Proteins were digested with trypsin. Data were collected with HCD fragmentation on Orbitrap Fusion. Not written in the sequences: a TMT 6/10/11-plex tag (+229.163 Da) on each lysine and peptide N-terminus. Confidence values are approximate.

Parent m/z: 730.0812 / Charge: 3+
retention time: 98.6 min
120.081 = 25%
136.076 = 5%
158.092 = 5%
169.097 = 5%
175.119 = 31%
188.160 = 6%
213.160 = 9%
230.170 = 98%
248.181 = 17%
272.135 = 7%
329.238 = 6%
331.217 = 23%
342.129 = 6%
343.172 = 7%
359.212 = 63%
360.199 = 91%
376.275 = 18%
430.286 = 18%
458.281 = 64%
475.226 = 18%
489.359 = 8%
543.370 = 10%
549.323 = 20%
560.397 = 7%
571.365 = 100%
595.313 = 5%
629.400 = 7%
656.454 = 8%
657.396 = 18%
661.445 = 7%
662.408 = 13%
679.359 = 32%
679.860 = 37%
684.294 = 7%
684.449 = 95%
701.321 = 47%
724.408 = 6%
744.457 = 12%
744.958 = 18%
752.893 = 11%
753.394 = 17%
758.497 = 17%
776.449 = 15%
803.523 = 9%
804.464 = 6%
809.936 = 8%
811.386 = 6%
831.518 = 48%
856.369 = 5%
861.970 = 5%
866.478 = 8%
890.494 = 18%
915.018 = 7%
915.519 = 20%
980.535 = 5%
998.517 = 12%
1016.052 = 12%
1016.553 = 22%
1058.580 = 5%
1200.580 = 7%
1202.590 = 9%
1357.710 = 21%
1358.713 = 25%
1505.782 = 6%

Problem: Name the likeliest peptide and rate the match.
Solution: EVLLFPAMKPEDANR [good]

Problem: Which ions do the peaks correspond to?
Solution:
571.365,b3
230.170,whole tag
684.449,b4
360.199,y3
458.281,b2
359.212,b1
831.518,b5
701.321,y6
679.860,y10^2 M+1
679.359,y10^2
175.119,y1
120.081,F immonium
1358.713,y10 M+1
331.217,a1
1357.710,y10
915.519,y14^2
744.958,b9^2 M+1
657.396,internal-PAMK
475.226,y4
430.286,a2
753.394,y11^2 M+1
744.457,b9^2
752.893,y11^2
543.370,a3
213.160,internal-VL
803.523,a5
656.454,a4
272.135,y2-NH3
684.294,y6-NH3
915.018,b12^2
343.172,y3-NH3
342.129,internal-PED
724.408,precursor-NH3^3
595.313,y8^2
169.097,internal-PA
1058.580,y7
158.092,y1-NH3

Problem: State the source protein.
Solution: Lysine--tRNA ligase (Aats-lys-RC, G7H7Z0), residues 582 to 596; the same sequence is also encoded elsewhere (other genes: 1).